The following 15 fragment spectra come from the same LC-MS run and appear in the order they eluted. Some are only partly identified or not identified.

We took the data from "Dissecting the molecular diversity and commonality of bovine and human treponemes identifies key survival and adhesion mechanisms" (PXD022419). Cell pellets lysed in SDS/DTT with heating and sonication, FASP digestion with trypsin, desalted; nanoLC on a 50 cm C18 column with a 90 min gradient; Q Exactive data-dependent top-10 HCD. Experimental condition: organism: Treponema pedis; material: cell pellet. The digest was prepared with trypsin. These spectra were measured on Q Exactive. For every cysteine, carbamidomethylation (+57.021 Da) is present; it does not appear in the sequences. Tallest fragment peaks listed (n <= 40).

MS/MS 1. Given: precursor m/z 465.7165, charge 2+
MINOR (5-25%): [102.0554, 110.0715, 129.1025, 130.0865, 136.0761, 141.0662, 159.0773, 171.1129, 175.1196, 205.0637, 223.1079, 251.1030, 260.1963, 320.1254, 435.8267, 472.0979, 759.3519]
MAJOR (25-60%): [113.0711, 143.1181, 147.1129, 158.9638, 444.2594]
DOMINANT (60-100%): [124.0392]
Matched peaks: 102.0554 = imm(E), 129.1025 = y1-H2O, 130.0865 = y1-NH3, 136.0761 = imm(Y), 141.0662 = b2-CH4SO, 147.1129 = y1, 205.0637 = b2, 260.1963 = y2
Peptide: GM[+15.9949]SYSELK (90%)
Calculated monoisotopic mass: 929.4164 Da
Precursor mass error: +2.2 ppm
Backbone bonds with an ion: 3 of 7
Precursor neutral mass: 929.418 Da

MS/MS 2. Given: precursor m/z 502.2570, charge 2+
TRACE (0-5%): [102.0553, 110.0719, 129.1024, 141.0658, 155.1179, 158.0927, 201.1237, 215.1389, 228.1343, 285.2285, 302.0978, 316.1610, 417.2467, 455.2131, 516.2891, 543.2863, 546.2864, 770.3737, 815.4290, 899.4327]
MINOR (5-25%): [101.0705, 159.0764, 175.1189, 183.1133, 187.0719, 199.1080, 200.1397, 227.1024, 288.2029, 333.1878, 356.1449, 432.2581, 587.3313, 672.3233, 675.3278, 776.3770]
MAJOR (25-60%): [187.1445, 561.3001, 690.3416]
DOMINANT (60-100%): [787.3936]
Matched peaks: 102.0553 = imm(E), 158.0927 = y1-NH3, 175.1189 = y1, 200.1397 = a2, 228.1343 = b2, 288.2029 = y2, 417.2467 = y3, 546.2864 = y4, 675.3278 = y5, 776.3770 = y6
Peptide: NLTEEEIR (90%)
Calculated monoisotopic mass: 1002.4982 Da
Precursor mass error: +1.3 ppm
Backbone bonds with an ion: 6 of 7
Precursor neutral mass: 1002.499 Da

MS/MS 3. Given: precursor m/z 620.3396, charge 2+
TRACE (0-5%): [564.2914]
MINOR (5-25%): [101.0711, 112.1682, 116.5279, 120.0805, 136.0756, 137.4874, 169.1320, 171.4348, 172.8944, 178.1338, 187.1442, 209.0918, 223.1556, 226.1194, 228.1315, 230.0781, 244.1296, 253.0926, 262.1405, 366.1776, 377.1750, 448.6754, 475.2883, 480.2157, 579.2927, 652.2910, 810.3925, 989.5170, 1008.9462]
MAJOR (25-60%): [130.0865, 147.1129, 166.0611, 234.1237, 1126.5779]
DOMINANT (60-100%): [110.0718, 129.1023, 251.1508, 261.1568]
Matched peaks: 110.0718 = imm(H), 129.1023 = y1-H2O, 130.0865 = y1-NH3, 147.1129 = y1, 223.1556 = a2, 230.0781 = int(DN), 244.1296 = y2-NH3, 251.1508 = b2, 253.0926 = int(HD), 261.1568 = y2, 366.1776 = b3, 475.2883 = y4, 480.2157 = b4, 579.2927 = b5, 989.5170 = y9, 1126.5779 = y10
Peptide: LHDNVSVTLNK (99%)
Calculated monoisotopic mass: 1238.6619 Da
Precursor mass error: +2.2 ppm
Backbone bonds with an ion: 8 of 10
Precursor neutral mass: 1238.665 Da

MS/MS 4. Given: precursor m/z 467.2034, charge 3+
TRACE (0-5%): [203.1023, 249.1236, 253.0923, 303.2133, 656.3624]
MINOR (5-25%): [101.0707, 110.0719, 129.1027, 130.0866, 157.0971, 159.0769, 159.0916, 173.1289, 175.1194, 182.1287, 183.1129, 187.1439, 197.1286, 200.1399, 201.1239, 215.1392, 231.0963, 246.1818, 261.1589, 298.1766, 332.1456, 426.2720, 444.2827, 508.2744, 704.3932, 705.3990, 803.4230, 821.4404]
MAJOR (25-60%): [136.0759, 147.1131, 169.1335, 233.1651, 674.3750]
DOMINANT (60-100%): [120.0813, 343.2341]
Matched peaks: 101.0707 = a1, 110.0719 = imm(H), 129.1027 = y1-H2O, 130.0866 = y1-NH3, 136.0759 = imm(Y), 147.1131 = y1, 159.0916 = imm(W)
Peptide: QSADWYHDYSK (60%)
Precursor neutral mass: 1398.588 Da
Likely also present: IFTETPVK, 2+, precursor 467.77. Ions: 246.1818 = y2, 261.1589 = b2, 343.2341 = y3, 444.2827 = y4, 674.3750 = y6, 821.4404 = y7

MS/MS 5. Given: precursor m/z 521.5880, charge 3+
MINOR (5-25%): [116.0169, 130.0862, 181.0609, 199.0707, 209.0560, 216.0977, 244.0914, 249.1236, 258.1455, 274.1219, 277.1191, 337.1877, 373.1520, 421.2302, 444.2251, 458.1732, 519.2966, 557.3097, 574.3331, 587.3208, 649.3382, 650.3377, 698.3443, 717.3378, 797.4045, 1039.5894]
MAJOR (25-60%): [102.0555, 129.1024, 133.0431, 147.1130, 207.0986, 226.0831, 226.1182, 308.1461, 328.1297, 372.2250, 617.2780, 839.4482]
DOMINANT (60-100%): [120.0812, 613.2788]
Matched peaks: 102.0555 = imm(E), 129.1024 = y1-H2O, 130.0862 = y1-NH3, 133.0431 = imm(C(cam)), 147.1130 = y1, 258.1455 = y2-NH3, 372.2250 = y3, 444.2251 = b3, 557.3097 = b4, 587.3208 = y5, 698.3443 = y6-NH3, 717.3378 = b5
Peptide: KWELCMQTNPQK (99%)
Calculated monoisotopic mass: 1561.7381 Da
Precursor mass error: +2.6 ppm
Backbone bonds with an ion: 6 of 11
Precursor neutral mass: 1561.742 Da

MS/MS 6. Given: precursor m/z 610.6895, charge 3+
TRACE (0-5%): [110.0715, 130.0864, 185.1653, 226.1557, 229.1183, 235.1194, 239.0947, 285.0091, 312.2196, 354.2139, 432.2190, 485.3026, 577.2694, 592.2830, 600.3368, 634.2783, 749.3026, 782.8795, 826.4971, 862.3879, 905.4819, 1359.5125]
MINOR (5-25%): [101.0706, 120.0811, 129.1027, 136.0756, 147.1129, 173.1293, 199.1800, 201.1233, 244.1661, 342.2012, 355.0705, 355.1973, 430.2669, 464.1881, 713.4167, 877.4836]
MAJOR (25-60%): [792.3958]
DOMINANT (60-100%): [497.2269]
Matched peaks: 101.0706 = imm(Q), 110.0715 = imm(H), 129.1027 = y1-H2O, 130.0864 = y1-NH3, 147.1129 = y1, 173.1293 = a2, 201.1233 = b2, 226.1557 = y2-H2O, 244.1661 = y2, 342.2012 = int(LLD), 354.2139 = y3-H2O, 355.1973 = y3-NH3, 464.1881 = int(PHGGD), 485.3026 = y4, 577.2694 = int(PHGGDI), 600.3368 = y5, 713.4167 = y6, 792.3958 = b8, 826.4971 = y7, 877.4836 = a9, 905.4819 = b9
Peptide: TVKPHGGDIVLLDIQPK (99%)
Calculated monoisotopic mass: 1829.0411 Da
Precursor mass error: +3.0 ppm
Backbone bonds with an ion: 9 of 16
Precursor neutral mass: 1829.047 Da

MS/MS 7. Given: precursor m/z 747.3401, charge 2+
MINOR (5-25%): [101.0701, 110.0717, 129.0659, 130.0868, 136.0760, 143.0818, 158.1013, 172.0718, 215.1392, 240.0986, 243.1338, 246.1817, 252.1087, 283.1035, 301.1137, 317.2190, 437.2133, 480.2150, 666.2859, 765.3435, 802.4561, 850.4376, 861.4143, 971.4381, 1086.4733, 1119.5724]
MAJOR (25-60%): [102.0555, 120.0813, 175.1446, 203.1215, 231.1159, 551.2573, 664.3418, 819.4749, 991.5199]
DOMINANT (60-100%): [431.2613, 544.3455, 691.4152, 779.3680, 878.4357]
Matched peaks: 120.0813 = imm(F), 130.0868 = y1-NH3, 203.1215 = a2, 231.1159 = b2, 1086.4733 = y10-CH4SO
Peptide: MVIDSTGFSDM[+15.9949]FK (60%)
Precursor neutral mass: 1492.666 Da

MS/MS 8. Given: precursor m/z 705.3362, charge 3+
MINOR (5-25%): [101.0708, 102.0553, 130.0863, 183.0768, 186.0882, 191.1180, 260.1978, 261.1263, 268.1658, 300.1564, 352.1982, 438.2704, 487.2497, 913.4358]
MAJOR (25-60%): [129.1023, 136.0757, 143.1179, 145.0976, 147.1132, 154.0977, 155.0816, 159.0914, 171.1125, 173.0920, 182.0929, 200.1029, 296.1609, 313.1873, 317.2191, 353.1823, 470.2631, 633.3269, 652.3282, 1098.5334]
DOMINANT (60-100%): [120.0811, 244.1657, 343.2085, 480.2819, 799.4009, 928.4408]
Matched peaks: 102.0553 = imm(E), 120.0811 = imm(F), 129.1023 = y1-H2O, 130.0863 = y1-NH3, 136.0757 = imm(Y), 145.0976 = a2, 147.1132 = y1, 155.0816 = b2-H2O, 173.0920 = b2, 244.1657 = y2, 300.1564 = int(AEV), 470.2631 = y4, 633.3269 = y5
Peptide: TAAFFEACGINAEVYPEPK (90%)
Calculated monoisotopic mass: 2112.9826 Da
Precursor mass error: +2.0 ppm
Backbone bonds with an ion: 5 of 18
Precursor neutral mass: 2112.987 Da
Likely also present: QALGIEFGDYGLK, 2+, precursor 705.87. Ions: 200.1029 = b2, 260.1978 = y2, 313.1873 = b3, 317.2191 = y3, 480.2819 = y4, 652.3282 = y6, 799.4009 = y7, 928.4408 = y8

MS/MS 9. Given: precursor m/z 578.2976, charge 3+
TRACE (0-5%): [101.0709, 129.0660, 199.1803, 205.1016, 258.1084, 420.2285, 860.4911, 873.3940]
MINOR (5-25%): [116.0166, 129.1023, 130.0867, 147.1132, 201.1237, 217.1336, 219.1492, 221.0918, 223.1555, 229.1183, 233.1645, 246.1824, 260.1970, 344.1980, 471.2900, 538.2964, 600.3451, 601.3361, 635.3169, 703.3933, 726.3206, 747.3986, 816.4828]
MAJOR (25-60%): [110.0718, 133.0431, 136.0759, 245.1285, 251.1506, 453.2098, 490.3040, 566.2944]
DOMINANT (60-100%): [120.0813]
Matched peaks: 101.0709 = imm(Q), 110.0718 = imm(H), 120.0813 = imm(F), 129.1023 = y1-H2O, 130.0867 = y1-NH3, 133.0431 = imm(C(cam)), 147.1132 = y1, 201.1237 = int(LS), 217.1336 = int(PF-CO), 223.1555 = a2, 229.1183 = int(DI), 245.1285 = int(PF), 246.1824 = y2, 251.1506 = b2, 258.1084 = int(EQ), 344.1980 = int(PFV), 453.2098 = b4, 490.3040 = y4, 538.2964 = a5, 566.2944 = b5, 601.3361 = y5-NH3, 726.3206 = b6, 747.3986 = y6, 860.4911 = y7, 873.3940 = b7
Peptide: HLSDICFLEQPFVK (99%)
Calculated monoisotopic mass: 1731.8654 Da
Precursor mass error: +3.2 ppm
Backbone bonds with an ion: 9 of 13
Precursor neutral mass: 1731.871 Da

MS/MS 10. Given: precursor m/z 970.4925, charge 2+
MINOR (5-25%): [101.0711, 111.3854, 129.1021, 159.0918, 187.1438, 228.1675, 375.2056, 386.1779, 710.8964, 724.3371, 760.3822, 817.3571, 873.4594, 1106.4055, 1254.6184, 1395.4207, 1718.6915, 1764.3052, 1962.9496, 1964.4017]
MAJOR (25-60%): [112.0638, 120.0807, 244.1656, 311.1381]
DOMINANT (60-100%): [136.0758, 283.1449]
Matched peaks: 101.0711 = imm(Q), 120.0807 = imm(F), 129.1021 = y1-H2O, 136.0758 = imm(Y), 159.0918 = imm(W), 244.1656 = y2, 283.1449 = a2, 311.1381 = b2, 375.2056 = y3, 760.3822 = y6, 873.4594 = y7
Peptide: YFITNNGSAVIAWQMPK (90%)
Calculated monoisotopic mass: 1938.9662 Da
Precursor mass error: +2.2 ppm
Backbone bonds with an ion: 5 of 16
Precursor neutral mass: 1938.970 Da

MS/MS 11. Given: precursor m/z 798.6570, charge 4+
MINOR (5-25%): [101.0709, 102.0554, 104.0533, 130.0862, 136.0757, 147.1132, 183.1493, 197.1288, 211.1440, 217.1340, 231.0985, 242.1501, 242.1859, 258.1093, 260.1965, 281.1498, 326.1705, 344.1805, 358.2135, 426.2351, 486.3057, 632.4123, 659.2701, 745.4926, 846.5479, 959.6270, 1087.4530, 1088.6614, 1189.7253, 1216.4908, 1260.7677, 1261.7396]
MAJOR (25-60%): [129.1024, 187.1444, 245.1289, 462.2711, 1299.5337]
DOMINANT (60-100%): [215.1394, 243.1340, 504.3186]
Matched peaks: 102.0554 = imm(E), 104.0533 = imm(M), 129.1024 = y1-H2O, 130.0862 = y1-NH3, 136.0757 = imm(Y), 147.1132 = y1, 183.1493 = int(PL-CO), 211.1440 = int(PL), 215.1394 = a2, 217.1340 = int(PF-CO), 231.0985 = int(ET), 242.1859 = y2-H2O, 243.1340 = b2, 245.1289 = int(PF), 258.1093 = int(EAG), 260.1965 = y2, 326.1705 = int(ETL-H2O), 344.1805 = int(ETL), 358.2135 = int(PFI), 486.3057 = y4-H2O, 504.3186 = y4, 632.4123 = y5, 745.4926 = y6, 846.5479 = y7, 959.6270 = y8, 1088.6614 = y9, 1189.7253 = y10, 1260.7677 = y11
Peptide: LEAGMPLYGHEM[+15.9949]NEETLATELTLKPFIK (45%) / LEAGM[+15.9949]PLYGHEMNEETLATELTLKPFIK (45%)
Precursor neutral mass: 3190.599 Da

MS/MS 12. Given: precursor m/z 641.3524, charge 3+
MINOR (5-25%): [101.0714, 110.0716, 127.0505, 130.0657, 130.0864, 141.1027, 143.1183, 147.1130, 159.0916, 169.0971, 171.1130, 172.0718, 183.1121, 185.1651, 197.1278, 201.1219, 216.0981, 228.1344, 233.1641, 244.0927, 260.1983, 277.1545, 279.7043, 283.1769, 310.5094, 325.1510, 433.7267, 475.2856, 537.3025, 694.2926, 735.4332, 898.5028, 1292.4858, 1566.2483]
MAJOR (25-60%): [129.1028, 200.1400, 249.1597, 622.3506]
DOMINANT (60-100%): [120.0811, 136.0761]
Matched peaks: 101.0714 = imm(Q), 120.0811 = imm(F), 129.1028 = y1-H2O, 130.0864 = y1-NH3, 136.0761 = imm(Y), 143.1183 = int(IG-CO), 147.1130 = y1, 171.1130 = int(IG), 172.0718 = b2, 200.1400 = int(NI-CO), 201.1219 = y4-NH3²⁺, 216.0981 = int(GGT), 228.1344 = int(NI), 244.0927 = int(QD), 249.1597 = int(YL-CO), 260.1983 = y2, 277.1545 = int(YL), 325.1510 = b4-NH3, 475.2856 = y5, 537.3025 = b6-NH3, 622.3506 = y6, 735.4332 = y7, 898.5028 = y8
Peptide: GNIGIVQQDVYLFGGTIK (90%)
Calculated monoisotopic mass: 1921.0309 Da
Precursor mass error: +2.3 ppm
Backbone bonds with an ion: 7 of 17
Precursor neutral mass: 1921.035 Da

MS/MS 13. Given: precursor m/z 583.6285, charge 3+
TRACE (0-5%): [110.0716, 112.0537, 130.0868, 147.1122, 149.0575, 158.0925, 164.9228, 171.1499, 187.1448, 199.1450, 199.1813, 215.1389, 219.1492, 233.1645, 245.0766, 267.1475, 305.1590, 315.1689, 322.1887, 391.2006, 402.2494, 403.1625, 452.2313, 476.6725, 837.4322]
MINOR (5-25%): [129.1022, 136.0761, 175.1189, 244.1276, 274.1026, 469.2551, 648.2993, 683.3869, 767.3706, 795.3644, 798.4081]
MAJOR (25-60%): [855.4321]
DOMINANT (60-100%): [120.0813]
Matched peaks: 120.0813 = imm(F), 158.0925 = y1-NH3, 175.1189 = y1, 187.1448 = int(TL-CO), 215.1389 = int(TL), 244.1276 = b2, 245.0766 = int(DE), 274.1026 = int(GDT), 305.1590 = y2-NH3, 322.1887 = y2, 391.2006 = y6-NH3²⁺, 452.2313 = y3-NH3, 469.2551 = y3, 648.2993 = b6, 683.3869 = y5, 767.3706 = a7, 795.3644 = b7, 798.4081 = y6, 837.4322 = y7-H2O, 855.4321 = y7
Peptide: KDEGFAFVGDTLFFR (99%)
Calculated monoisotopic mass: 1747.8570 Da
Precursor mass error: +3.8 ppm
Backbone bonds with an ion: 9 of 14
Precursor neutral mass: 1747.864 Da

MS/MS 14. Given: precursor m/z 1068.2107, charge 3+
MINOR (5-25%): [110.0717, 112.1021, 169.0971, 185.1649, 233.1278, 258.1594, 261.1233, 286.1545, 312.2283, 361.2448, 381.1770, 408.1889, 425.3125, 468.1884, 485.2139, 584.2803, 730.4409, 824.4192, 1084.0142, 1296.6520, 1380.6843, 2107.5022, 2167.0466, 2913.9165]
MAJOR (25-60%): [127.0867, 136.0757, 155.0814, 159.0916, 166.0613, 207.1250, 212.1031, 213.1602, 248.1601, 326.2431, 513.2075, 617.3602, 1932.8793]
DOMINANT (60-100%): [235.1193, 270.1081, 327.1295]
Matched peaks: 110.0717 = imm(H), 127.0867 = a2, 136.0757 = imm(Y), 155.0814 = b2, 159.0916 = imm(W), 185.1649 = int(VL-CO), 207.1250 = int(PH-CO), 212.1031 = b3, 213.1602 = int(VL), 233.1278 = int(PY-CO), 235.1193 = int(PH), 248.1601 = y2, 258.1594 = int(WV-CO), 261.1233 = int(PY), 270.1081 = int(PGD), 286.1545 = int(WV), 312.2283 = int(VLV), 326.2431 = int(LVL), 327.1295 = b4, 361.2448 = y3, 425.3125 = int(VLVL), 485.2139 = a5, 513.2075 = b5, 617.3602 = y5, 730.4409 = y6, 824.4192 = b8, 1084.0142 = y18²⁺, 1380.6843 = y12, 2167.0466 = y18
Peptide: GPGDWVLVLVPHPYYEGAEETYIQQITK (90%)
Calculated monoisotopic mass: 3201.6023 Da
Precursor mass error: +2.5 ppm
Backbone bonds with an ion: 11 of 27
Precursor neutral mass: 3201.610 Da

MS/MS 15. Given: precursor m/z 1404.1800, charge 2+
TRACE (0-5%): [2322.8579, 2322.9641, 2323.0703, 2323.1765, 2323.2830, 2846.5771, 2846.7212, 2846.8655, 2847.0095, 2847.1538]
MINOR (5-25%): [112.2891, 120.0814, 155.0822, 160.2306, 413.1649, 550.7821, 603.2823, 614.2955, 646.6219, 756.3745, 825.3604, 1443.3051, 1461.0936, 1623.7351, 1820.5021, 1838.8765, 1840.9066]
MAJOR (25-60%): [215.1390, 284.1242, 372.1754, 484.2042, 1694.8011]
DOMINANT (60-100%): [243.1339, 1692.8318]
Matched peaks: 120.0814 = imm(F), 155.0822 = int(PG), 215.1390 = a2, 243.1339 = b2, 284.1242 = int(PGE), 372.1754 = b3, 413.1649 = int(PGEE), 484.2042 = int(PGEEA), 614.2955 = y4, 756.3745 = y6, 1692.8318 = y14, 2323.0703 = y20
Peptide: LEEIPGEEAFPAYLESYIAAFYER (90%)
Calculated monoisotopic mass: 2806.3378 Da
Precursor mass error: +2.7 ppm
Backbone bonds with an ion: 6 of 23
Precursor neutral mass: 2806.345 Da